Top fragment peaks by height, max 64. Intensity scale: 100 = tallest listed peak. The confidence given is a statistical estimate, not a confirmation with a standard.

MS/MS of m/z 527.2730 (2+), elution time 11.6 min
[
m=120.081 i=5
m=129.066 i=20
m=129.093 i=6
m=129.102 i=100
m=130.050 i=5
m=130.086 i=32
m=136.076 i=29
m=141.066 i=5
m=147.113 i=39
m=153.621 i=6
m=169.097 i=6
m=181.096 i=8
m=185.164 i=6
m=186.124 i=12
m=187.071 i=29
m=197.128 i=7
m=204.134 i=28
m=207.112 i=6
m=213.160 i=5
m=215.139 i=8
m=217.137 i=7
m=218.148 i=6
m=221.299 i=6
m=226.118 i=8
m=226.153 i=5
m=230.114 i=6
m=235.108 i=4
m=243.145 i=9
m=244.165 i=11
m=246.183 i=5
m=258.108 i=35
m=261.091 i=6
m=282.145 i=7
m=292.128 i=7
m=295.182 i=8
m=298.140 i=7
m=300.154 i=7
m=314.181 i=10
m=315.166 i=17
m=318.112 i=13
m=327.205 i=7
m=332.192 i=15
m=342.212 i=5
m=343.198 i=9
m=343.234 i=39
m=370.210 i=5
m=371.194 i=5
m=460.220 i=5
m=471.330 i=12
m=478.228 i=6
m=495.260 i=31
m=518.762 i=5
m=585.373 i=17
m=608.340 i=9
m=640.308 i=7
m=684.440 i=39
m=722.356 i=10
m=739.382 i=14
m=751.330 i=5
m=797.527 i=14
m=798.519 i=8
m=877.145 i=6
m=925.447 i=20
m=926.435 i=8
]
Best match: KGEMIYQGK - 99%
PTMs: none
Elemental formula: C46H76N12O14S
Precursor error: -1.0 ppm
Intensity explained: 47%
Backbone bonds with an ion: 8 of 8
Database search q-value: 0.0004
Precursor neutral mass: 1052.531 Da
Peaks accounted for: 129.102 -> y_1-H2O | 147.113 -> y_1 | 130.086 -> y_1-NH3 | 495.260 -> y_4 | 136.076 -> immonium Y | 204.134 -> y_2 | 925.447 -> y_8 | 315.166 -> b_3 | 332.192 -> y_3 | 739.382 -> y_6 | 318.112 -> int. GEM | 186.124 -> b_2 | 314.181 -> y_3-H2O | 722.356 -> b_6 | 608.340 -> y_5 | 298.140 -> b_3-NH3 | 169.097 -> b_2-NH3 | 478.228 -> y_4-NH3 | 518.762 -> precursor-NH3++

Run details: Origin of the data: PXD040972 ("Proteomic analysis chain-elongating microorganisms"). Cell pellets lysed by bead beating in TEAB/NaDOC/B-PER, TCA precipitation, reduction, alkylation, trypsin digestion, HLB SPE; nanoLC C18 (EASY-nLC 1200) with Q Exactive Plus Orbitrap, DDA top 10, label-free quantification. Proteins were proteolysed with trypsin. Fragmentation | HCD.